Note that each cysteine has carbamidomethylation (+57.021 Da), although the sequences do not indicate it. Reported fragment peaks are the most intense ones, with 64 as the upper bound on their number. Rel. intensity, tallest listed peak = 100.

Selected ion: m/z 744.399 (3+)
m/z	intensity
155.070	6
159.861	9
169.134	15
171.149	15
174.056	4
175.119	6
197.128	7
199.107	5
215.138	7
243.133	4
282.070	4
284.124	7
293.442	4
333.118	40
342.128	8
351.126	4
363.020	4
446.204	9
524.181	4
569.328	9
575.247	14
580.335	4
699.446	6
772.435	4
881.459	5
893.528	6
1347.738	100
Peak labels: 175.119 is y1 +R | 699.446 is y6 | 893.528 is y8 +GH | 1347.738 is y12 | 772.435 is y14++ +PV | 333.118 is b2 +NW[Dioxidation] | 446.204 is b3 +I | 575.247 is b4 +E | 169.134 is PV-CO internal | 197.128 is PV internal | 215.138 is IE-CO internal | 243.133 is IE internal | 342.128 is PED internal
Proposed sequence: NW[Dioxidation]IEIPVPEDIGHALVQIR
Confidence in the match: weak, 40%
Runners-up: -
Neutral mass: 2230.175 Da

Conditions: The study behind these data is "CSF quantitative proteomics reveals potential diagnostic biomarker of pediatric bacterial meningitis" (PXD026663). This one is from Homo sapiens. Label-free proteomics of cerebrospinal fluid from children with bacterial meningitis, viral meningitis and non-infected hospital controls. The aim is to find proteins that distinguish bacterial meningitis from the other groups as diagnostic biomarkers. Digestion of the proteins employed trypsin. The mass spectrometer used for acquisition was Q Exactive. Note that fragments of known charge are reported as if singly charged.